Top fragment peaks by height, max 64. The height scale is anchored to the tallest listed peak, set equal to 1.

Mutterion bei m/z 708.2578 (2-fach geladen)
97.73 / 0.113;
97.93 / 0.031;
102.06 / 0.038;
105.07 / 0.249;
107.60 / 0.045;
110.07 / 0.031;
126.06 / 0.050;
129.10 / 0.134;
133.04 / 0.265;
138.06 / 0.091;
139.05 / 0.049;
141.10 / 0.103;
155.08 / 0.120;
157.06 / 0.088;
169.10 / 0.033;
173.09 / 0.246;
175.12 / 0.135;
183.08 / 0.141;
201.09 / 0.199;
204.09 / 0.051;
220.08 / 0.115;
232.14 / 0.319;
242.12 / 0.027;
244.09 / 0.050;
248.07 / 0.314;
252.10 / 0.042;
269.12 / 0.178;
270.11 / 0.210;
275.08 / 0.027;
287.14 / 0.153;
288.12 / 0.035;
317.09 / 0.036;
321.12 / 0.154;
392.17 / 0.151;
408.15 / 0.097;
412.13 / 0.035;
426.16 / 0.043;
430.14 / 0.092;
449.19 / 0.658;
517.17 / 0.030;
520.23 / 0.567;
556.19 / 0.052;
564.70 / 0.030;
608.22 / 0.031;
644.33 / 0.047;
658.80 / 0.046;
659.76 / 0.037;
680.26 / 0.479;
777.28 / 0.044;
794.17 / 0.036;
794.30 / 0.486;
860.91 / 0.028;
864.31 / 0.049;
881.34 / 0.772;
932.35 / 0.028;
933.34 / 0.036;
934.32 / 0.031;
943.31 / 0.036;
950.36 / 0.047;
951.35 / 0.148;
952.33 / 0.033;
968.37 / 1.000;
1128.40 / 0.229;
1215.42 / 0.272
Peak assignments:
175.12 → y1
232.14 → y2
392.17 → y3
449.19 → y4
520.23 → y5
680.26 → y6
794.30 → y7
881.34 → y8
968.37 → y9
1128.40 → y10
564.70 → y10++
1215.42 → y11
608.22 → y11++
201.09 → b2
288.12 → b3
777.28 → y7-NH3
864.31 → y8-NH3
950.36 → y9-H2O
951.35 → y9-NH3
556.19 → y10-NH3++
183.08 → b2-H2O
270.11 → b3-H2O
430.14 → b4-H2O
517.17 → b5-H2O
102.06 → a1
173.09 → a2
220.08 → int. SC[Carbamidomethyl]-CO
248.07 → int. SC[Carbamidomethyl]
275.08 → int. NC[Carbamidomethyl]
133.04 → imm C(cam)
Candidates:
1. EASC[Carbamidomethyl]SSNC[Carbamidomethyl]AGC[Carbamidomethyl]GR (99%)
Modified residues: carbamidomethylation on C4, carbamidomethylation on C8 and carbamidomethylation on C11
Elemental formula: C49H82N20O23S3
Calculated mass: 1414.5024 Da
Precursor mass error: -0.9 ppm
Explained intensity: 75%
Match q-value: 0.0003
Residues the ladder does not order: E1-A2

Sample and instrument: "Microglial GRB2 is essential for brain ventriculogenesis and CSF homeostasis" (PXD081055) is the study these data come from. Sample origin: Mus musculus. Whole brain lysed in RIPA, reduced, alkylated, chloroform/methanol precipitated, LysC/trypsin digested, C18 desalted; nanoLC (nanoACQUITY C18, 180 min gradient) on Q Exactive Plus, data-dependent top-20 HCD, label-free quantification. Recorded for this sample: material: whole brain; genotype: wild type (Grb2 fl/fl control). The proteins were cleaved with trypsin. Data were collected with HCD fragmentation on Q Exactive Plus.